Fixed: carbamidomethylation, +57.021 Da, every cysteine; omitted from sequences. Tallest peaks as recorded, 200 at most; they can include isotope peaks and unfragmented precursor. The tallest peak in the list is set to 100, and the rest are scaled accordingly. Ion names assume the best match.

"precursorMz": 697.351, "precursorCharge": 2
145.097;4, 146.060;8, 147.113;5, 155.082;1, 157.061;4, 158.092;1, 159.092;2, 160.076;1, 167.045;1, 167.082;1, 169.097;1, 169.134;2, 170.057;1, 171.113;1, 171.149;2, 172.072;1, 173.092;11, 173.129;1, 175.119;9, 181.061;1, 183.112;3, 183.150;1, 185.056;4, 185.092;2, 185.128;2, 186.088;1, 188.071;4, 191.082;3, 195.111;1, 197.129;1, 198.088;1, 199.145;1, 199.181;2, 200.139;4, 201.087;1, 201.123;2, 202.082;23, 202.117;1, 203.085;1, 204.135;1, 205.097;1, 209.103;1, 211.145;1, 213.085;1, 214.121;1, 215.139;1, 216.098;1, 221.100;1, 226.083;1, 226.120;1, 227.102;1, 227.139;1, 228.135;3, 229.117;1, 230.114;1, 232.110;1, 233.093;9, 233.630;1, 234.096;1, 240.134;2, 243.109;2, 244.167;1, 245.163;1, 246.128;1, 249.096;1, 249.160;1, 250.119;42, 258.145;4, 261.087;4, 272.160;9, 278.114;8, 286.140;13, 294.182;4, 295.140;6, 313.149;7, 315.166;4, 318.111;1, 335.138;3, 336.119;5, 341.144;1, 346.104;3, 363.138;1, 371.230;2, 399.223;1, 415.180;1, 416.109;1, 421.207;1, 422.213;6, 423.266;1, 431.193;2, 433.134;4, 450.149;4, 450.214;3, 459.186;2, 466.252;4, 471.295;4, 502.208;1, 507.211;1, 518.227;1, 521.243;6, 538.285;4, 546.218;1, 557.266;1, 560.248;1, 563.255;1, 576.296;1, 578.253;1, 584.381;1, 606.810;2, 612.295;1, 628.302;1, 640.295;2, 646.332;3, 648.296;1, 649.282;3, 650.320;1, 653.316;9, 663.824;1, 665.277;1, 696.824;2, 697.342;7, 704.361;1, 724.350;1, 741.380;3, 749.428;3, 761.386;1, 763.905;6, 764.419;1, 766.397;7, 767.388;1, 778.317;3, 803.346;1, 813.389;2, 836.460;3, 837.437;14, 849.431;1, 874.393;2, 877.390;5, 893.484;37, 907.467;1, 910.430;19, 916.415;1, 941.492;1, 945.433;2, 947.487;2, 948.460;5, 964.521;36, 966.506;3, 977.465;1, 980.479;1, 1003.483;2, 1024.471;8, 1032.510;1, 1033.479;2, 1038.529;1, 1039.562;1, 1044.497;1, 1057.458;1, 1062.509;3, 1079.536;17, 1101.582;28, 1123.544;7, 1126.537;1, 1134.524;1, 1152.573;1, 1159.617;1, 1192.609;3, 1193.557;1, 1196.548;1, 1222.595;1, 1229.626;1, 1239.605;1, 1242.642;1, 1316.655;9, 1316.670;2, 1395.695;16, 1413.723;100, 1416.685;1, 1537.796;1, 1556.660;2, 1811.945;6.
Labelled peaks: 147.113 (y1 +K), 423.266 (y3 +YI), 538.285 (y4 +D), 653.316 (y5 +D), 766.397 (y6 +I), 837.437 (y7 +A), 1079.536 (y9 +NQ), 1192.609 (y10 +I), 202.082 (b2 +SN), 315.166 (b3 +I), 557.266 (b5 +NQ), 628.302 (b6 +A), 741.380 (b7 +I), 1134.524 (b10 +DDY), 947.487 (y8-H2O), 948.460 (y8-NH3), 1062.509 (y9-NH3), 185.056 (b2-NH3), 724.350 (b7-NH3), 203.085 (b2 isotope)
Best hit: SNINQAIDDYIK
Reliability: secure, 99%
Other contenders: none close
Monoisotopic mass: 1392.6885 Da
Cleavages seen: 9 of 11
Observed mass: 1392.687 Da

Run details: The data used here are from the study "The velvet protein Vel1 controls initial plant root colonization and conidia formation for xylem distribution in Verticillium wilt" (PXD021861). Source organism: Verticillium dahliae JR2. Recorded for this sample: strain: JR2; material: mycelium; medium: potato dextrose medium; time: 72 h growth; extract: GFP-Trap affinity pull-down. Proteins were subjected to digestion with trypsin. The mass spectrometer used for acquisition was Q Exactive HF. Charge deconvolution was applied to those fragments whose charge was readable.